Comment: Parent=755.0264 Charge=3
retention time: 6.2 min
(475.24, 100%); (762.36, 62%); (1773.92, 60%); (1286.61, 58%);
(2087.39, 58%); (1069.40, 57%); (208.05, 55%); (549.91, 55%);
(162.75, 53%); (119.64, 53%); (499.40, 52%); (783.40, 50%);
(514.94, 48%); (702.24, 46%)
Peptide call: (tmt)-HSGSGQGHGYGQGQAGHQQR
Probability: 60%
Also possible: none close
Observed mass: 2262.057 Da
Annotated peaks: {"b(6)": 783.40, "y(12)": 1286.61}

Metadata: The material is from Mus musculus. Sample details: strain: C57BL/6N; sex: male and female mixed in TMT set. The protease used was trypsin. The instrument in this experiment was Orbitrap Exploris 240; ions were fragmented by HCD.